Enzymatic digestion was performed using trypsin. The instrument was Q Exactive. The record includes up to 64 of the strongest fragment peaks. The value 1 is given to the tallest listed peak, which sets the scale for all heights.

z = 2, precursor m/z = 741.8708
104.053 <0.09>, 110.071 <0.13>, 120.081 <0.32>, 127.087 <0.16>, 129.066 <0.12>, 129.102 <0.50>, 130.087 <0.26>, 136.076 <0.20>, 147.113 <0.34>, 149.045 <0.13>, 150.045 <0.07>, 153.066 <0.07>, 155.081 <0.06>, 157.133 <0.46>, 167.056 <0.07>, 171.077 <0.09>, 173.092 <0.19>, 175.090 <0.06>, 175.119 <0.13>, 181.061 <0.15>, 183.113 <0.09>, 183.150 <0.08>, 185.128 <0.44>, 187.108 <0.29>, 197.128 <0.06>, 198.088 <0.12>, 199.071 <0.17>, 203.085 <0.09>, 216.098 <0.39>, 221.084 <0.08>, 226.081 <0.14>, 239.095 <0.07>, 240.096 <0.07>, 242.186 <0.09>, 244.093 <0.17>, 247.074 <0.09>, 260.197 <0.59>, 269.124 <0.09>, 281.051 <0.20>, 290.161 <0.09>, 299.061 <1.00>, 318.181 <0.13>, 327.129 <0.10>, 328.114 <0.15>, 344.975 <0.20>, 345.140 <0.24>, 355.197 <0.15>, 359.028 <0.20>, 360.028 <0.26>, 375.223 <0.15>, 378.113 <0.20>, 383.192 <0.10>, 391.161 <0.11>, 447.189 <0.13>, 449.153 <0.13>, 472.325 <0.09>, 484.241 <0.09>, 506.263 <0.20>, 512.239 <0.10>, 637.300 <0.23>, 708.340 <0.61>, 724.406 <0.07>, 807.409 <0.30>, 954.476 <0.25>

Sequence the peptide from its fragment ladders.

The precursor at m/z 741.8708 with charge 2+ has a neutral mass of 1481.727 Da.

Reading the y ions from the C-terminus, with water plus a proton (19.018) as the start:
y1 147.113: +128.095 = K
y2 260.197: +113.084 = L/I
y3 375.223: +115.026 = D
y4 506.263: +131.040 = M
y5 637.300: +131.037 = M
y6 708.340: +71.040 = A
y7 807.409: +99.069 = V
y8 954.476: +147.067 = F
Last y -> MH+ (whole peptide): 528.26 = an open gap

Result: {528.26}FVAMMDLK, incomplete where a mass is shown. Mass does not tell L from I, so L stands for either.

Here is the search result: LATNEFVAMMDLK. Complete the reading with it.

- LATNE: calculated 528.254, observed 528.26
Total: 1481.726 Da calculated, 1481.727 Da from the precursor.

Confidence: high, 99%
Matched peaks: immonium M = 104.05; immonium F = 120.08; y1-H2O = 129.10; y1-NH3 = 130.09; y1 = 147.11; a2 = 157.13; b2 = 185.13; y2-H2O = 242.19; y2 = 260.20; FVA internal = 318.18; TNE-H2O internal = 327.13; TNE internal = 345.14; y3 = 375.22; MMD internal = 378.11; b4-NH3 = 383.19; NEF internal = 391.16; AMMD internal = 449.15; y4 = 506.26; b5-NH3 = 512.24; y5 = 637.30; y6 = 708.34; y7 = 807.41; y8 = 954.48